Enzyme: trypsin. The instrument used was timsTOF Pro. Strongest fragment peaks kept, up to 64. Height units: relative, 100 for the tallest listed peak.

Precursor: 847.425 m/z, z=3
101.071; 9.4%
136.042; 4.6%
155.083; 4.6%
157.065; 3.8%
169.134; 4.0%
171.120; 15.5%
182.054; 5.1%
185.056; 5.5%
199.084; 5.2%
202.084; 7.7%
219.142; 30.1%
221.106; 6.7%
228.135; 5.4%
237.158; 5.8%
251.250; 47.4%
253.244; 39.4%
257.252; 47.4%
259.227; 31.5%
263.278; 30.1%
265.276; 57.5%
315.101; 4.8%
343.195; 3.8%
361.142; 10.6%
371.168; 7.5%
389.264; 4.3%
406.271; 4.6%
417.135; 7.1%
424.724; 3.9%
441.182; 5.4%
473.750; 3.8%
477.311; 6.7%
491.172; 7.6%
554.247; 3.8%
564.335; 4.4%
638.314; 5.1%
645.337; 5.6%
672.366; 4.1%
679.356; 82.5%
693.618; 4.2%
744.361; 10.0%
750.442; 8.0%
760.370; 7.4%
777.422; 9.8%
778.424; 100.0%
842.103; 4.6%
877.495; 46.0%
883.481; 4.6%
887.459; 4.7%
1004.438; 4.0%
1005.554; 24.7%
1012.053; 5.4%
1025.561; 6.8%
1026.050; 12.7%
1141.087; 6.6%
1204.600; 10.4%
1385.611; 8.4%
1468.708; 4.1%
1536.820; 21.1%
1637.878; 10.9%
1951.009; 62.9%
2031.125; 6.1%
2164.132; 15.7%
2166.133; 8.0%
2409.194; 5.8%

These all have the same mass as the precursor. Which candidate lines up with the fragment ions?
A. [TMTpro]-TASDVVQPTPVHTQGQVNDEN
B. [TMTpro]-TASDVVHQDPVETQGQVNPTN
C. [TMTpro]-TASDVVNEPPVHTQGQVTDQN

It is A, [TMTpro]-TASDVVQPTPVHTQGQVNDEN. Tally of matched b and y ions: 14 for A, 5 for B and 5 for C.

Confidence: very high, 99%
Marked peaks: {"b(5)": 778.424, "b(4)": 679.356, "b(16)": 1951.009, "b(6)": 877.495, "b(7)": 1005.554, "b(12)": 1536.820, "b(18)": 2164.132, "b(13)": 1637.878, "b(20) 2+": 1204.600, "Imm-Q": 101.071, "y(4)": 491.172, "b(17) 2+": 1025.561, "int(VQ)": 228.135, "b(14) 2+": 883.481, "b(3)": 564.335, "y(9)": 1004.438}